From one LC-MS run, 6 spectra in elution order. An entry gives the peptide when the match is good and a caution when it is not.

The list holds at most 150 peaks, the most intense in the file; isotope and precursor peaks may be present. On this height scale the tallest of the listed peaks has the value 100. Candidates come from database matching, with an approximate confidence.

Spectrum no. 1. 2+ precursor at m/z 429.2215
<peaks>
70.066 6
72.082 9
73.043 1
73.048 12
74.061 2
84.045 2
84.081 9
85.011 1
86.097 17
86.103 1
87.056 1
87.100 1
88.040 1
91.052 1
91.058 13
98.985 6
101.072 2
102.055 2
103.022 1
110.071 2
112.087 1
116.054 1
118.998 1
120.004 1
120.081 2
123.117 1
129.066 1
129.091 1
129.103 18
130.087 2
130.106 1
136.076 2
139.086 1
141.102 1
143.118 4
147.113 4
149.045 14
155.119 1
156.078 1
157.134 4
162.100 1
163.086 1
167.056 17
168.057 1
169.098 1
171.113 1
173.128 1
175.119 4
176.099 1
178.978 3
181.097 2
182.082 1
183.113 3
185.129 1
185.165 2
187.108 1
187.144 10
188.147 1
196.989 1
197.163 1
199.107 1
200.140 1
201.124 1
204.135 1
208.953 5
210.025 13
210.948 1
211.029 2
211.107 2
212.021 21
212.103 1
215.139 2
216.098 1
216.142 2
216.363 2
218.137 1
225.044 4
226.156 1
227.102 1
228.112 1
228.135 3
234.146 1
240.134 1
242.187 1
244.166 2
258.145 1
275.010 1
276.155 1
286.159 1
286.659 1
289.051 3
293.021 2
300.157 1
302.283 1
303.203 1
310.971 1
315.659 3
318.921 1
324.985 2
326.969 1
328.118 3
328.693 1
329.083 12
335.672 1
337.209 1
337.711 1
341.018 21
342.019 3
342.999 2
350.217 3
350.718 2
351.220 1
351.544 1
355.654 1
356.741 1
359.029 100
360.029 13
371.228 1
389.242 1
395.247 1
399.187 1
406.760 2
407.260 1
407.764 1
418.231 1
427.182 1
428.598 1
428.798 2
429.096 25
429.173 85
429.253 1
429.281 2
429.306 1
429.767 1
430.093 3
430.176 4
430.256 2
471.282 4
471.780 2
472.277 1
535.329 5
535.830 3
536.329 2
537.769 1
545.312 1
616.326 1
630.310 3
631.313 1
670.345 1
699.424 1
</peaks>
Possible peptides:
- LNPDDVGK, fair, 75%
Measured neutral mass: 856.428 Da
Peaks accounted for: 129.103 y1-H2O, 86.097 imm L/I, 72.082 imm V, 84.081 imm K-NH3, 70.066 imm P, 147.113 y1, 630.310 y6, 228.135 b2, 315.659 y6++, 211.107 b2-NH3, 130.087 y1-NH3, 200.140 a2, 204.135 y2, 88.040 imm D, 303.203 y3, 418.231 y4, 187.108 y2-NH3, 631.313 y6 iso1, 130.106 y1-H2O iso1, 87.100 imm L/I iso1, 87.056 imm N

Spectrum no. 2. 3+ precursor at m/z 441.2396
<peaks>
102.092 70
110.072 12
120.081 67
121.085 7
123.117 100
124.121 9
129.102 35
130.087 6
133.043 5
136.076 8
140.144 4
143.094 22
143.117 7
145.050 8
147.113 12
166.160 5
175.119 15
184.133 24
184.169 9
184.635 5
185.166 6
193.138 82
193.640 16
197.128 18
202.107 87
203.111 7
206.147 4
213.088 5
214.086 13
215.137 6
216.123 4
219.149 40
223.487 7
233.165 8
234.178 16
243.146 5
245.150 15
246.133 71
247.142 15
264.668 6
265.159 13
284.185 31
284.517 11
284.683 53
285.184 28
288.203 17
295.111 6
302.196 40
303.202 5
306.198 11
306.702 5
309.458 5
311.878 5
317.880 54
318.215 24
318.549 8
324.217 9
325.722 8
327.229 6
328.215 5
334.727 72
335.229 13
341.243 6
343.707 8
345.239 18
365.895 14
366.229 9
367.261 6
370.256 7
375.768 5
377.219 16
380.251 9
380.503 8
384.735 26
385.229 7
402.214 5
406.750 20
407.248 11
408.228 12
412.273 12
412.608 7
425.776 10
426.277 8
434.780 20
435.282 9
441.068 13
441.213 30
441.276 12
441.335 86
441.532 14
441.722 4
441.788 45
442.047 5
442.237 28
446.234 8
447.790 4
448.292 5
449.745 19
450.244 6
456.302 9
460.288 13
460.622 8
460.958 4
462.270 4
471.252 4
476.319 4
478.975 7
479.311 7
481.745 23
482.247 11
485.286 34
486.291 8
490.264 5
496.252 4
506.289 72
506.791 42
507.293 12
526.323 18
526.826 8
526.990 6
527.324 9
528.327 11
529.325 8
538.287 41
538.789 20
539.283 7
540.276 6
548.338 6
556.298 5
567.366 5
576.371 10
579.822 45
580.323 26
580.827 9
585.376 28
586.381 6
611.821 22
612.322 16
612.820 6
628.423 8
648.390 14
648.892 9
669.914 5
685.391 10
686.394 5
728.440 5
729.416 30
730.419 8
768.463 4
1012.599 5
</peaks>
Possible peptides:
- VFLM(+15.99)EIAGNRR, good, 90%
Precursor error: -0.2 ppm
Intensity explained: 22%
Bond coverage: 6 of 10
Measured neutral mass: 1320.697 Da
Peaks accounted for: 506.289 y9-CH4SO++, 120.081 imm F, 579.822 y10-CH4SO++, 506.791 y9-CH4SO++ iso1, 538.287 y9++, 219.149 a2, 580.323 y10-CH4SO++ iso1, 481.745 y8++, 611.821 y10++, 538.789 y9++ iso1, 449.745 y8-CH4SO++, 612.322 y10++ iso1, 247.142 b2, 175.119 y1, 408.228 y7++, 507.293 y9-CH4SO++ iso2, 482.247 y8++ iso1, 685.391 b6-CH4SO, 580.827 y10-CH4SO++ iso2, 343.707 y6++, 121.085 imm F iso1, 450.244 y8-CH4SO++ iso1, 612.820 y10++ iso2, 556.298 y5-NH3, 686.394 b6-CH4SO iso1

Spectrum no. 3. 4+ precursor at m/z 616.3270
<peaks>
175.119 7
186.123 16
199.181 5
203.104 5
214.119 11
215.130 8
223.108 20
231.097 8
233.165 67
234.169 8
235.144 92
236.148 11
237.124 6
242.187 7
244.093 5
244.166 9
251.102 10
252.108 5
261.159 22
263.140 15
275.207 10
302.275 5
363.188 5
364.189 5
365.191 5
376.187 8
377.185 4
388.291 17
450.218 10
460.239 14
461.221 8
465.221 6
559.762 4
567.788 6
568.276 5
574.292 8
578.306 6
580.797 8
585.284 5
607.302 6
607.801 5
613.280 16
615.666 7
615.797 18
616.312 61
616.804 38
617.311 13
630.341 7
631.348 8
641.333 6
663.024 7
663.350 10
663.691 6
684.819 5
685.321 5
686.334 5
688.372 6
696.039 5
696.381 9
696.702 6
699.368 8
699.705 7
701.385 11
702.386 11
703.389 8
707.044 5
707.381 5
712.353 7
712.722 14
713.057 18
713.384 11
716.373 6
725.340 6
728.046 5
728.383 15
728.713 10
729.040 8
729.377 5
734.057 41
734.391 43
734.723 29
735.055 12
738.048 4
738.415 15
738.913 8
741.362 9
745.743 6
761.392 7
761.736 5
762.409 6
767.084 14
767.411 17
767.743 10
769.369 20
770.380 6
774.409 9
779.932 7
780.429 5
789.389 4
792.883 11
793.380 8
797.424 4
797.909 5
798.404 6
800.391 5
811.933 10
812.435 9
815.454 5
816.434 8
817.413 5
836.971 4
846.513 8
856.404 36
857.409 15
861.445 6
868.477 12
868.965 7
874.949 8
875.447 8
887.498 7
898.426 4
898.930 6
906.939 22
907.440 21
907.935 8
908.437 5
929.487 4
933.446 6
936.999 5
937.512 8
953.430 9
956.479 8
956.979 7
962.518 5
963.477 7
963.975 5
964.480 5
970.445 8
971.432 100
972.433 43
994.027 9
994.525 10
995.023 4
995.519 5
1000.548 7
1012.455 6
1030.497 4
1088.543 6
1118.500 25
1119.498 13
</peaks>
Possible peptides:
- YVNVNHIM(+15.99)PTRYQVDIDLKK, good, 95%
Precursor error: +0.1 ppm
Intensity explained: 26%
Bond coverage: 10 of 19
Measured neutral mass: 2461.279 Da
Peaks accounted for: 235.144 a2, 734.391 y18+++ iso1, 734.057 y18+++, 734.723 y18+++ iso2, 388.291 y3, 767.411 y19+++ iso1, 263.140 b2, 738.415 y12++, 767.084 y19+++, 868.477 y14++, 735.055 y18+++ iso3, 236.148 a2 iso1, 811.933 y13++, 275.207 y2, 994.525 y16++ iso1, 767.743 y19+++ iso2, 994.027 y16++, 812.435 y13++ iso1, 738.913 y12++ iso1, 970.445 b8-NH3, 663.024 y16+++, 779.932 y13-CH4SO++, 465.221 internal NVNH, 696.039 y17+++, 780.429 y13-CH4SO++ iso1, 936.999 y15++, 365.191 internal NHI, 995.519 y16++ iso3, 377.185 b3, 995.023 y16++ iso2

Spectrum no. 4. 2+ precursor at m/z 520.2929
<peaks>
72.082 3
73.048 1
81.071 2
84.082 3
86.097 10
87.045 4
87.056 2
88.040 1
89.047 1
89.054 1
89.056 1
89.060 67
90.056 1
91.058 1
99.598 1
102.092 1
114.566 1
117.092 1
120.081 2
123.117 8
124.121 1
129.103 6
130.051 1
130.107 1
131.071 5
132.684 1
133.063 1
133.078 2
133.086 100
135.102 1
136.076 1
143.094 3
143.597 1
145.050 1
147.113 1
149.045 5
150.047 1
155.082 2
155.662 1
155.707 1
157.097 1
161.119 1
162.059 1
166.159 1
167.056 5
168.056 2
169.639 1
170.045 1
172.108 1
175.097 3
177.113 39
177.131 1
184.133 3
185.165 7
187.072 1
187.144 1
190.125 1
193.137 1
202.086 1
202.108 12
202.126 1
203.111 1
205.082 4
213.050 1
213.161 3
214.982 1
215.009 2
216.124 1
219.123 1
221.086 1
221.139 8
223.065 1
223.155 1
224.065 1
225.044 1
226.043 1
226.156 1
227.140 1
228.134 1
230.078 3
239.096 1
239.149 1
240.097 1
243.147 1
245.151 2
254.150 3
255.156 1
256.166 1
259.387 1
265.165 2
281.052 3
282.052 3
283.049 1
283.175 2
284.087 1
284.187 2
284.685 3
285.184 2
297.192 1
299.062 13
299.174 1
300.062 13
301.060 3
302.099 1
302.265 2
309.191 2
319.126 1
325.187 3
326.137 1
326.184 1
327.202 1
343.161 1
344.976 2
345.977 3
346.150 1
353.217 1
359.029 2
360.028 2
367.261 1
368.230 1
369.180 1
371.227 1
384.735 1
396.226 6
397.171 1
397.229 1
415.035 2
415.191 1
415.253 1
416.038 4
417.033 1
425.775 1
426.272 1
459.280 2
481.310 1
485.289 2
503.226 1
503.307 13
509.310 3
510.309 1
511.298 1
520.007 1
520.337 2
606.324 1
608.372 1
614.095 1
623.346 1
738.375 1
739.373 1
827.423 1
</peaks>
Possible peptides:
- VLPGVAALNDA, tentative, 60%
Measured neutral mass: 1038.571 Da
Peaks accounted for: 86.097 imm L/I, 185.165 a2, 205.082 y2, 72.082 imm V, 213.161 b2, 87.056 imm N, 90.056 y1, 187.072 y2-H2O, 319.126 y3, 608.372 b7, 827.423 y9, 302.099 y3-NH3, 88.040 imm D

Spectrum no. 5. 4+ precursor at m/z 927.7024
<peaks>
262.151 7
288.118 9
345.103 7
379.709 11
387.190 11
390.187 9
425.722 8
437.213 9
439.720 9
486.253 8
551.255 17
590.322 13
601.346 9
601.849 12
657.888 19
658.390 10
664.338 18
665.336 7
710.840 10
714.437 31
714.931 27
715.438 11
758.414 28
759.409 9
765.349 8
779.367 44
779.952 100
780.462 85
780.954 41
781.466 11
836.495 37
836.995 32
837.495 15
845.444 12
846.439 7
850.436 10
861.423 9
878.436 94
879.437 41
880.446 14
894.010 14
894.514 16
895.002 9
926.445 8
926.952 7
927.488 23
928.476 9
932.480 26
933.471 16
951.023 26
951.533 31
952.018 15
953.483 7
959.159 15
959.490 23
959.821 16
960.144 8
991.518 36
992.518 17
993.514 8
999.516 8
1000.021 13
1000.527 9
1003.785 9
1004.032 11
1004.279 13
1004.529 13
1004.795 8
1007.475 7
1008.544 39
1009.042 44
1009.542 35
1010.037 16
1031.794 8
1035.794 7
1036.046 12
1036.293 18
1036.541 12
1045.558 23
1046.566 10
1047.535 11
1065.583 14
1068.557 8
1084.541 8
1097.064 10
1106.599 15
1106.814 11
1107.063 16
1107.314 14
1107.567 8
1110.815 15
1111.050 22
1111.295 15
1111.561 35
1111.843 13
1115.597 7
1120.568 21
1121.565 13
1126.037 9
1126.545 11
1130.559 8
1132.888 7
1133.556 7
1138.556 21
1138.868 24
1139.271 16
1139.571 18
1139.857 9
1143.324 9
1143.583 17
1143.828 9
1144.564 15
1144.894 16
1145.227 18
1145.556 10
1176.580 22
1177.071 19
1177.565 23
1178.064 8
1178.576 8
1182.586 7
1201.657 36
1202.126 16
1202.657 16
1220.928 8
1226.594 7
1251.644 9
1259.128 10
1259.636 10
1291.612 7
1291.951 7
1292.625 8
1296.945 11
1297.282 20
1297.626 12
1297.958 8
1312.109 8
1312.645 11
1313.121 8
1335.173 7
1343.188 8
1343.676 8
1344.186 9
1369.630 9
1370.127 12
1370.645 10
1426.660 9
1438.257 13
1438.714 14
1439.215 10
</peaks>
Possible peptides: no confident match
Measured neutral mass: 3706.780 Da

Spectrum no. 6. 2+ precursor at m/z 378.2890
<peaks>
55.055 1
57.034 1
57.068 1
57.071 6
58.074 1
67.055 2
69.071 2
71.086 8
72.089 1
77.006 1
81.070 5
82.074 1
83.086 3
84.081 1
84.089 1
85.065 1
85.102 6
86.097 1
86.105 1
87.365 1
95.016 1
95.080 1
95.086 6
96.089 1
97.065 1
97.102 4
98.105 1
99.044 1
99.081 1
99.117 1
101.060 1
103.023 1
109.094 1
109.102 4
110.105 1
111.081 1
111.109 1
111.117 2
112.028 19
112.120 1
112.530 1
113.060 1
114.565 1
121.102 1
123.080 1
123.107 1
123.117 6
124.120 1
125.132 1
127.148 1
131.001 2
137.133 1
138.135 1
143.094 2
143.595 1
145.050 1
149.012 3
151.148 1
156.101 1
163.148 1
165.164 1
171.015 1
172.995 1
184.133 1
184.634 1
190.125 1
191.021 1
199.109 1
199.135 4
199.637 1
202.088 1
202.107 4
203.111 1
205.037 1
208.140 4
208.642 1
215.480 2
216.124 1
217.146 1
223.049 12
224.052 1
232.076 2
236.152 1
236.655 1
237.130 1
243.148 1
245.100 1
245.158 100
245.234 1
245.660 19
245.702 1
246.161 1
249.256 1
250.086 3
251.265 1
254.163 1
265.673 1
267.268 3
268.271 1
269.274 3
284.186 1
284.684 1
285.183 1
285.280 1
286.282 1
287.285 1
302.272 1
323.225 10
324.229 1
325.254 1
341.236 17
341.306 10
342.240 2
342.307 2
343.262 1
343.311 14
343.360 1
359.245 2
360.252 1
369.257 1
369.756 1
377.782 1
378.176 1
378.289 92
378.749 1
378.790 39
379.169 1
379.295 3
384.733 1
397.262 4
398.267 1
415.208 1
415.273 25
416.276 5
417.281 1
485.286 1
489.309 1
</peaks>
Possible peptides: unknown
Measured neutral mass: 754.563 Da

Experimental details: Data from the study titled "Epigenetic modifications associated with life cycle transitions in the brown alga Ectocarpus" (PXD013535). Species: Ectocarpus siliculosus. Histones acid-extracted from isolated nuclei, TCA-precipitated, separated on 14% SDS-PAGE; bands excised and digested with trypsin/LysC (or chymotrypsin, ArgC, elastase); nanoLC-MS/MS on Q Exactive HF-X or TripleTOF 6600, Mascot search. Conditions of this sample: strain: Ec32; material: histones from isolated nuclei; extract: acid-extracted histones, SDS-PAGE gel band, protease digest. Digestion protease: trypsin. Mass spectrometer Q Exactive HF-X, fragmentation HCD.